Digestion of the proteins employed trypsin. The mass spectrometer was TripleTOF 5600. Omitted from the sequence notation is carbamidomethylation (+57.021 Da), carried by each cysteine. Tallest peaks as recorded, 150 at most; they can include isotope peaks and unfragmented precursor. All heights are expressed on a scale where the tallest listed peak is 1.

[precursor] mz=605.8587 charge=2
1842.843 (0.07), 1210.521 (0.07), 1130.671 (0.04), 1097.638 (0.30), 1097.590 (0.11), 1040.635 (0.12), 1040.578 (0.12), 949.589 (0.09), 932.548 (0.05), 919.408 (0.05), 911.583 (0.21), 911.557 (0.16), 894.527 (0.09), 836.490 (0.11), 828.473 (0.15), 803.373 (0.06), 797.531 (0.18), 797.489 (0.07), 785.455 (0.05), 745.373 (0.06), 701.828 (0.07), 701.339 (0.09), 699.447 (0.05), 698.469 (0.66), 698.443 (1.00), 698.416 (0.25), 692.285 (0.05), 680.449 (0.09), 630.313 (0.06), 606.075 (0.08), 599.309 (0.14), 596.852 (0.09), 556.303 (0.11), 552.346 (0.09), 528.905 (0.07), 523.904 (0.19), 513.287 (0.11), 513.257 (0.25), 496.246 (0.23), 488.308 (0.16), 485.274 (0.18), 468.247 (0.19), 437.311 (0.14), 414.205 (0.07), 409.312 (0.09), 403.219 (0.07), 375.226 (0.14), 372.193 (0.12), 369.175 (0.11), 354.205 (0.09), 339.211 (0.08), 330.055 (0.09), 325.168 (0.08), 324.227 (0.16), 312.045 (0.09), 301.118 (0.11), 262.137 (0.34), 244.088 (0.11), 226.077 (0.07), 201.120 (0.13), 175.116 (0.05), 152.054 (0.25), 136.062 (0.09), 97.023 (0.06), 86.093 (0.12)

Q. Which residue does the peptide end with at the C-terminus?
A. K (lysine).

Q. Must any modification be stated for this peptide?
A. No reportable modification.

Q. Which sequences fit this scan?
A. LGENVPLLIDK
How sure: confident

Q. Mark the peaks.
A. 262.137: y2; 324.227: int PLL; 375.226: y3; 414.205: b4; 437.311: int PLLI; 485.274: a5; 488.308: y4; 496.246: b5-NH3; 513.257: b5; 596.852: p-H2O++; 698.443: y6; 699.447: y6 13C; 836.490: b8; 894.527: y8-NH3; 911.557: y8; 932.548: b9-NH3; 949.589: b9; 1040.578: y9; 1097.638: y10